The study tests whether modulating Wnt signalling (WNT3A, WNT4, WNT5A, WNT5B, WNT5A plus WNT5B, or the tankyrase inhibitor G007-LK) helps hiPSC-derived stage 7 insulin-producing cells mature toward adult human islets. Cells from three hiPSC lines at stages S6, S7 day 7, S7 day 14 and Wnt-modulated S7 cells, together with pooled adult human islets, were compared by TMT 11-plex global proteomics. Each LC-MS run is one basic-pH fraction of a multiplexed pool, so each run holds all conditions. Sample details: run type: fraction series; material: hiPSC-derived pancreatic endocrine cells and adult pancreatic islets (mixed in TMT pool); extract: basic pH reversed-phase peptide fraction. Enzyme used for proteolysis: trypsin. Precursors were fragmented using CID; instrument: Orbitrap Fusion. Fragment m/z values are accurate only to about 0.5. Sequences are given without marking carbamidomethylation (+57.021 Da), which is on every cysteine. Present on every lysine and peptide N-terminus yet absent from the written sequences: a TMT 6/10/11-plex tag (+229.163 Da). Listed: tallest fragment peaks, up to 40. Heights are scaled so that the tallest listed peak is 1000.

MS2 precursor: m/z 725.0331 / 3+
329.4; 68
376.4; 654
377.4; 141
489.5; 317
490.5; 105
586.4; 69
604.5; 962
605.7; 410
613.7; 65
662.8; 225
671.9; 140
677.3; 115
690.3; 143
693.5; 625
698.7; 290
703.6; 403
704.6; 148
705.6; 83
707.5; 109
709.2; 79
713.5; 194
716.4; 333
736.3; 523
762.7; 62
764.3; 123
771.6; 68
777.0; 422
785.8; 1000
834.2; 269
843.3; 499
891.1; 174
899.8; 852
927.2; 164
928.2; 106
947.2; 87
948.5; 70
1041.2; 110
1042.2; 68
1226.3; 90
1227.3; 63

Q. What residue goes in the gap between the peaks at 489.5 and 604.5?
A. The step is 115.0; aspartate (D) has residue mass 115.0 and matches it.

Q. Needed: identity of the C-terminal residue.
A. K, lysine.

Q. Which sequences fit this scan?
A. VGM(ox)GSSYNGQDEVDIK (99%)

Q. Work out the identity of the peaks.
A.
376.4,y1
489.5,y2
604.5,y3
703.6,y4
329.4,b1
677.3,b5
764.3,b6
613.7,b10(2+)
736.3,b12(2+)
785.8,b13(2+)
843.3,b14(2+)
899.8,b15(2+)
586.4,y3-H2O
834.2,b14-H2O(2+)
377.4,y1 isotope
490.5,y2 isotope
605.7,y3 isotope
704.6,y4 isotope

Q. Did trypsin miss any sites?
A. Zero missed sites.

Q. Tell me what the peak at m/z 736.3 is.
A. At m/z 736.3 the ion is b12(2+), which denotes the first 12 residues (VGMGSSYNGQDE), charge 2+.